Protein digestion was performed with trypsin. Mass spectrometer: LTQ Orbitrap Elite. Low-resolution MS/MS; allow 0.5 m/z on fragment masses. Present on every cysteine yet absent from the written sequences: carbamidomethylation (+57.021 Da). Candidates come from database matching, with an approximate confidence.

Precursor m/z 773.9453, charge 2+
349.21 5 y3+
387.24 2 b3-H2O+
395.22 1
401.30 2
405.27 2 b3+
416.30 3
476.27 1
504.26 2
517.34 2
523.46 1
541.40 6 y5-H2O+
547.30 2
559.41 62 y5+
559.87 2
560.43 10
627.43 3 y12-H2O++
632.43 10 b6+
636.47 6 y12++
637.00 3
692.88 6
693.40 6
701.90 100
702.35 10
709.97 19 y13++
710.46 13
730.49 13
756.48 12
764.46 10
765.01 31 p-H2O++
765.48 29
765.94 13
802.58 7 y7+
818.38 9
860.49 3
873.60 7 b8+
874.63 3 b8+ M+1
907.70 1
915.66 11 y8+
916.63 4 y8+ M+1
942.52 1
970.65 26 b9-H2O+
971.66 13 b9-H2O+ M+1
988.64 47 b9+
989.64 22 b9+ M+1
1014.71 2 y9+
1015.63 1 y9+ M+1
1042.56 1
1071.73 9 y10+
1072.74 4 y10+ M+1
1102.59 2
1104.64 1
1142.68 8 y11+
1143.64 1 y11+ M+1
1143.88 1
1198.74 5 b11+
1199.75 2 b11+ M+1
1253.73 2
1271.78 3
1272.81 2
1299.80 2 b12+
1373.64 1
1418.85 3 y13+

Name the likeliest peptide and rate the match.
KFEAGVIKDPITTK
Estimated confidence: 0.99
Other candidates: nothing close

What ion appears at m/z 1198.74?
Peak at m/z 1198.74, assigned b11+: the first 11 residues (KFEAGVIKDPI), charge 1+.